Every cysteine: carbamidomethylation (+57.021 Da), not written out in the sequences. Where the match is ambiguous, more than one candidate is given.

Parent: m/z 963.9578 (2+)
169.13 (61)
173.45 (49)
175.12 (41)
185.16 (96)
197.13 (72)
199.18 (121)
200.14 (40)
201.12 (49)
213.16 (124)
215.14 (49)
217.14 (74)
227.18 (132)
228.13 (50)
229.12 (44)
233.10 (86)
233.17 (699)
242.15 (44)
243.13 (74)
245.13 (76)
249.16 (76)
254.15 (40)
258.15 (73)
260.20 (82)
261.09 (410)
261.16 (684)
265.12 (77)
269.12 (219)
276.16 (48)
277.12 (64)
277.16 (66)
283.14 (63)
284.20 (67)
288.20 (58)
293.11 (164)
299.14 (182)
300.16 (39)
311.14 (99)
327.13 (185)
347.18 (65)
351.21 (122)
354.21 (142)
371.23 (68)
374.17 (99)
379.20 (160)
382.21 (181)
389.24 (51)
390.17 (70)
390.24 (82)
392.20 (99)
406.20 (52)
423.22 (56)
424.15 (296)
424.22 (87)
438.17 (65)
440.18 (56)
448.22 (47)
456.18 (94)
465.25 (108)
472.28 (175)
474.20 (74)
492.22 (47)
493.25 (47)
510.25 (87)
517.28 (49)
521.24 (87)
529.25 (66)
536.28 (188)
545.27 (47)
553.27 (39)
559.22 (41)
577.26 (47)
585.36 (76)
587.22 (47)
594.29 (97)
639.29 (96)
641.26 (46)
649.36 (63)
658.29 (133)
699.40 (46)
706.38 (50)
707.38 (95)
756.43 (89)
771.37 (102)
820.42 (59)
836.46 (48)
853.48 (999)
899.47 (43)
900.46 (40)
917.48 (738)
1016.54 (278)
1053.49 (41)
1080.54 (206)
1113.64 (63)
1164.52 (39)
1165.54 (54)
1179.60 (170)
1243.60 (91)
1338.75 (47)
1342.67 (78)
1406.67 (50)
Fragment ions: y(2) +LK at 260.20; y(3) +E at 389.24; y(4) +M(ox) at 536.28; y(5) +I at 649.36; y(7) +GN at 820.42; y(8) +P at 917.48; y(9) +Y at 1080.54; y(10) +Y at 1243.60; y(11) +Y at 1406.67; b(2) +FL at 261.16; b(3) +M at 392.20; b(4) +E at 521.24; y(3)-18 at 371.23; y(4)-64 at 472.28; y(5)-64 at 585.36; y(6)-64 at 699.40; y(7)-64 at 756.43; y(8)-64 at 853.48; y(8)-18 at 899.47; y(8)-17 at 900.46; y(9)-64 at 1016.54; y(10)-64 at 1179.60; y(11)-64 at 1342.67; a(2) at 233.17; a(4) at 493.25; internal PGN at 269.12; internal LME at 374.17; internal PGNI at 382.21; internal IM(ox)E at 390.17; internal MEY at 424.15; internal EYY-18 at 438.17; internal EYY at 456.18; internal PGNIM(ox) at 529.25; internal MEYY at 587.22; internal PGNIM(ox)E at 658.29
ID: FLMEYYYPGNIM(ox)ELK, probability 0.99
Mods: oxidation on M12
Precursor error: +3.5 ppm
Bonds covered: 11 of 14
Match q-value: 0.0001
Precursor neutral mass: 1925.901 Da

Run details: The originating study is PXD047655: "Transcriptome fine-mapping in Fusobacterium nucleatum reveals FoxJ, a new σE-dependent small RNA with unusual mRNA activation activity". Sample species: Fusobacterium nucleatum subsp. nucleatum ATCC 23726. Sample conditions: strain: ATCC 23726; material: cells; genome: NZ_CP028109.1. enzyme=trypsin. Data were collected with HCD fragmentation on Orbitrap Fusion.